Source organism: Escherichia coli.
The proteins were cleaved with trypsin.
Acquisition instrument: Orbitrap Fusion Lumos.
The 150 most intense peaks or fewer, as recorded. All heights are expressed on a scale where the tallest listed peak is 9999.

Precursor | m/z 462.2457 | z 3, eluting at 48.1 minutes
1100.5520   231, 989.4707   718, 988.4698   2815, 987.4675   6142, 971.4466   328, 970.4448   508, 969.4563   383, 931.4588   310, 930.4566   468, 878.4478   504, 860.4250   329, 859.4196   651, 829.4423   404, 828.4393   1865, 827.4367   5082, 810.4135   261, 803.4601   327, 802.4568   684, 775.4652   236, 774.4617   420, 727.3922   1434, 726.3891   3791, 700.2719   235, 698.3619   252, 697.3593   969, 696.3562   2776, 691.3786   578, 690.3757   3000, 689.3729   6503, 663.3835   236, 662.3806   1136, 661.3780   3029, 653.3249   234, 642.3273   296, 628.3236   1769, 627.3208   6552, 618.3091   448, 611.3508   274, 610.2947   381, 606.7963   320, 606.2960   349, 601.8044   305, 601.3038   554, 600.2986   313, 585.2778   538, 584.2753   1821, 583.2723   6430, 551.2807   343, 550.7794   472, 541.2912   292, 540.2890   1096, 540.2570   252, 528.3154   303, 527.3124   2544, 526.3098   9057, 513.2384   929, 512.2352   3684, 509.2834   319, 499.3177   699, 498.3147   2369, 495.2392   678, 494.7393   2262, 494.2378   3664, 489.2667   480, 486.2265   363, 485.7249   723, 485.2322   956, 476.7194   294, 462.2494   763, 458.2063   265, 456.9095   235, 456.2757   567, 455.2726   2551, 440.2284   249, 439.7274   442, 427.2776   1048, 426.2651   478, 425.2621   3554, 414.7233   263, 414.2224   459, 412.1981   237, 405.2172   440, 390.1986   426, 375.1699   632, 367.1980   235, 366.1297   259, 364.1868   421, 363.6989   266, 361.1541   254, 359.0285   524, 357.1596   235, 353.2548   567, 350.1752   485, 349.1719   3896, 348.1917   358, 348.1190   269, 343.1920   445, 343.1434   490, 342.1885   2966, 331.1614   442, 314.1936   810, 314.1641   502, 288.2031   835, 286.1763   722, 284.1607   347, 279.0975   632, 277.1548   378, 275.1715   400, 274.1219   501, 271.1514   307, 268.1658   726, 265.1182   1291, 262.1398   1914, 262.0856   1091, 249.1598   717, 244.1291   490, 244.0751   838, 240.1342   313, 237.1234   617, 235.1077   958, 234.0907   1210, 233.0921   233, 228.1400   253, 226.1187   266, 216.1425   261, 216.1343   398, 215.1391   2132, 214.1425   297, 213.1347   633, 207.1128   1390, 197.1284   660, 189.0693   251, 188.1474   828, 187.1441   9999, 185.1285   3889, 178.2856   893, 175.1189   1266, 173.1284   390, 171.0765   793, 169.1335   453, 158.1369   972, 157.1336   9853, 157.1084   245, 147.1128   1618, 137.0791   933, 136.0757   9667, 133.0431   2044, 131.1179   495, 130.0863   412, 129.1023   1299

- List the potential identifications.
  RNALAYLAYSDK
Confidence: high
Close rivals: none found

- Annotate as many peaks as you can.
  m/z 147.1128: y1
m/z 262.1398: y2
m/z 349.1719: y3
m/z 512.2352: y4
m/z 583.2723: y5
m/z 696.3562: y6
m/z 859.4196: y7
m/z 930.4566: y8
m/z 271.1514: b2
m/z 342.1885: b3
m/z 455.2726: b4
m/z 228.1400: b4++
m/z 526.3098: b5
m/z 689.3729: b6
m/z 802.4568: b7
m/z 129.1023: y1-H2O
m/z 130.0863: y1-NH3
m/z 244.1291: y2-H2O
m/z 331.1614: y3-H2O
m/z 606.2960: y11-NH3++
m/z 509.2834: b5-NH3
m/z 314.1936: a3
m/z 427.2776: a4
m/z 498.3147: a5
m/z 661.3780: a6
m/z 774.4617: a7
m/z 348.1190: int YSD-H2O
m/z 348.1917: int LAY
m/z 366.1297: int YSD
m/z 136.0757: Imm-Y
m/z 137.0791: Imm-Y M+1
m/z 343.1920: b3 M+1
m/z 350.1752: y3 M+1
m/z 456.2757: b4 M+1
m/z 499.3177: a5 M+1
m/z 513.2384: y4 M+1
m/z 527.3124: b5 M+1
m/z 528.3154: b5 M+2
m/z 584.2753: y5 M+1
m/z 585.2778: y5 M+2
m/z 606.7963: y11-NH3++ M+1
m/z 662.3806: a6 M+1
m/z 663.3835: a6 M+2
m/z 690.3757: b6 M+1
m/z 691.3786: b6 M+2
m/z 697.3593: y6 M+1
m/z 698.3619: y6 M+2
m/z 775.4652: a7 M+1
m/z 803.4601: b7 M+1
m/z 860.4250: y7 M+1
m/z 931.4588: y8 M+1

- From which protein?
  Protein CreA (creA, P0AE93), residues 126 to 137.

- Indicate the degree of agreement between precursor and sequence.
  The calculated m/z equals 462.2455; accordingly, the error equals +0.4 ppm.

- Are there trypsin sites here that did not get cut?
  1 left uncut: after R1.